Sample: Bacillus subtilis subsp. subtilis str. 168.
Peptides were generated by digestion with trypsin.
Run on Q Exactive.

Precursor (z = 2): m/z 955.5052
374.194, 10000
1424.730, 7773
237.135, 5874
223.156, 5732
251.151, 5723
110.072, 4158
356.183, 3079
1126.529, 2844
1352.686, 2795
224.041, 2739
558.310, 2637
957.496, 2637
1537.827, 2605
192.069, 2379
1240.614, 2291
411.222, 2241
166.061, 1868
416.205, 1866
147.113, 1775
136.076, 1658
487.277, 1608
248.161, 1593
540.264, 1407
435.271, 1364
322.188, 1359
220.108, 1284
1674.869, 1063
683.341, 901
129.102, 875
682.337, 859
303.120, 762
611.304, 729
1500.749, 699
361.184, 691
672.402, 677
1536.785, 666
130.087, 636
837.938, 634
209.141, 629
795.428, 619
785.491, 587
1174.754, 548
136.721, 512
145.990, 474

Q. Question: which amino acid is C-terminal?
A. K, lysine.

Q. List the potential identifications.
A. VHHIALLTDDIAAEYTK (high)

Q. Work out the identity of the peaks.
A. imm(H) (110.072), y1-H2O (129.102), y1-NH3 (130.087), imm(Y) (136.076), y1 (147.113), a2 (209.141), internal HI-CO (223.156), b2 (237.135), y2 (248.161), internal HI (251.151), internal HIA (322.188), b3-H2O (356.183), b3 (374.194), y3 (411.222), internal HIAL (435.271), b4 (487.277), y4 (540.264), b5 (558.310), y5 (611.304), y6 (682.337), y7 (795.428), y10 (1126.529), y12 (1352.686)

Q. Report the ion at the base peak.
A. The ion at m/z 374.194 is b3, corresponding to the first 3 residues (VHH), charge 1+.

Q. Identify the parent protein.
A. Uncharacterized protein YwbC (ywbC, P39586), residues 72 to 88.